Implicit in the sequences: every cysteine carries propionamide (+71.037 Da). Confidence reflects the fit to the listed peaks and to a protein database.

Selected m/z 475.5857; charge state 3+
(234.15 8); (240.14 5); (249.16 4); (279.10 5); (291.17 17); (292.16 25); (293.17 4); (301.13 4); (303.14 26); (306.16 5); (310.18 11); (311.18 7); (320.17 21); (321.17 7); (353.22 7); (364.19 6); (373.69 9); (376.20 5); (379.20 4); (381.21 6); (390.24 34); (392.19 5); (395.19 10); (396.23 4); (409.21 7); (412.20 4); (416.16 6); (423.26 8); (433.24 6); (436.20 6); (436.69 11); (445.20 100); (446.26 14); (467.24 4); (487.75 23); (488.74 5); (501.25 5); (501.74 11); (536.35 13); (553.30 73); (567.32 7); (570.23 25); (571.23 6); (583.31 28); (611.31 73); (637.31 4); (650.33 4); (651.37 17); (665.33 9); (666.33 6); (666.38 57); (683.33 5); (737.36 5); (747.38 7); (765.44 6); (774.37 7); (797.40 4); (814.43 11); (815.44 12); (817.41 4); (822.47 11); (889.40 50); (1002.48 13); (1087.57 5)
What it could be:
#1 YRPGHYDILYK, probability 99%
Chemical formula: C68H97N17O17
Calculated mass: 1423.7248 Da
Precursor error: +7.3 ppm
Explained intensity: 51%
Source protein: Ubiquitin thioesterase OTUB1 (OTUB1, Q96FW1)
Species: Homo sapiens
Measured neutral mass: 1423.735 Da
Termini: one end was not made by the enzyme
Order not fixed by the main ion series: Y1-R2, P3-H5, Y10-K11
Annotation:
310.18 → y2
423.26 → y3
536.35 → y4
651.37 → y5
814.43 → y6
320.17 → b2
611.31 → b5
306.16 → b5++
774.37 → b6
889.40 → b7
445.20 → b7++
1002.48 → b8
501.74 → b8++
797.40 → y6-NH3
1087.57 → y9-H2O
303.14 → b2-NH3
436.20 → b7-H2O++
436.69 → b7-NH3++
583.31 → a5
301.13 → internal-HY
311.18 → internal-RPG
392.19 → internal-YDI
416.16 → internal-HYD
570.23 → internal-PGHYD

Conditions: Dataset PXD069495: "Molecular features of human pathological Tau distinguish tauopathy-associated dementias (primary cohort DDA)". The sample was sourced from Homo sapiens. Conditions of this sample: material: cerebral cortex; clinical group: chronic traumatic encephalopathy; extract: sarkosyl-insoluble fraction. Protein digestion was performed with trypsin. Instrument used: timsTOF Pro.